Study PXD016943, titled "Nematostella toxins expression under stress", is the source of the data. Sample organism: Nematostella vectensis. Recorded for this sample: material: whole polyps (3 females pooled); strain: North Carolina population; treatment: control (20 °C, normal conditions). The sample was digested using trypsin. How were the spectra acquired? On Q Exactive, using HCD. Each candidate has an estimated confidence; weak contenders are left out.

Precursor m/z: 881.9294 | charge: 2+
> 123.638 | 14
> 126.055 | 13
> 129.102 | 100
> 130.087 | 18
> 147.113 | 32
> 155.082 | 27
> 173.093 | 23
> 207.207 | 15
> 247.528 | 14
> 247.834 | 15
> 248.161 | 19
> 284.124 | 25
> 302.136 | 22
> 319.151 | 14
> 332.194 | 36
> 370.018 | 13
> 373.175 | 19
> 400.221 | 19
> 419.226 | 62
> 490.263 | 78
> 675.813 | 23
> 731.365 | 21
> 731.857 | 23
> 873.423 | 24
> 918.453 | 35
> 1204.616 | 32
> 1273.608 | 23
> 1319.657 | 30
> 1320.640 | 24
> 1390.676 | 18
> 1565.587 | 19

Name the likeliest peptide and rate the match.
ATEAADSAKEEAVASGQK
Probability: 99%
Also possible: none

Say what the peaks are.
y1-H2O: 129.102
y5: 490.263
y4: 419.226
y3: 332.194
y9: 918.453
y12: 1204.616
y1: 147.113
y13: 1319.657
b2-H2O: 155.082
b3-H2O: 284.124
p-NH3^2: 873.423
b2: 173.093
b13: 1273.608
b3: 302.136
y15^2: 731.365
b4: 373.175
y14: 1390.676
y1-NH3: 130.087

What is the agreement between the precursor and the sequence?
Theory gives m/z 881.9263; the error is then +3.5 ppm.

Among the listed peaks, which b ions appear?
b2, b3, b4 and b13.

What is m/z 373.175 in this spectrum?
For m/z 373.175, the assignment is b4: the first 4 residues (ATEA), charge 1+.